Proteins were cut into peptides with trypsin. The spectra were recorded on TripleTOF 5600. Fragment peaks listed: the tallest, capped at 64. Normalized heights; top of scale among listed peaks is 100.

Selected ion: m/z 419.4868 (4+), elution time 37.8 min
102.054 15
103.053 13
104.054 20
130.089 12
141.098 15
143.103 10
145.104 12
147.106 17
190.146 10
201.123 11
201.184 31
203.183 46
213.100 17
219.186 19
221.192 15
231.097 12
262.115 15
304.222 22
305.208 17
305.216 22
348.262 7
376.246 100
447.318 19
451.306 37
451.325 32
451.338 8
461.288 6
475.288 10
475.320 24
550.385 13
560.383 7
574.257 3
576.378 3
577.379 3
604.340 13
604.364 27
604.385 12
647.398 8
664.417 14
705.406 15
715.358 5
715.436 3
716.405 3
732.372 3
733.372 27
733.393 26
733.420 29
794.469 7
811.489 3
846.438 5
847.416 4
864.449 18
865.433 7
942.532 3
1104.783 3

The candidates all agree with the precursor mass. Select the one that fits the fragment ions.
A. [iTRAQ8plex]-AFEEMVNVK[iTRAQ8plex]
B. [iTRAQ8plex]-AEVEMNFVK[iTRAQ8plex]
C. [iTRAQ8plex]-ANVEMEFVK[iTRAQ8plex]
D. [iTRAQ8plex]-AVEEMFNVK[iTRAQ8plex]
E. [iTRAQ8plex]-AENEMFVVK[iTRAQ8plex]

D. How many b and y ions does each candidate match? 4 for A, 8 for B, 3 for C, 10 for D and 3 for E.

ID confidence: 0.99
Interpreted peaks:
* 451.325 = y1
* 550.385 = y2
* 664.417 = y3
* 811.489 = y4
* 942.532 = y5
* 376.246 = b1
* 475.320 = b2
* 604.364 = b3
* 733.393 = b4
* 864.449 = b5
* 647.398 = y3-NH3
* 794.469 = y4-NH3
* 846.438 = b5-H2O
* 348.262 = a1
* 447.318 = a2
* 576.378 = a3
* 705.406 = a4
* 102.054 = Imm-E
* 104.054 = Imm-M
* 305.208 = intact tag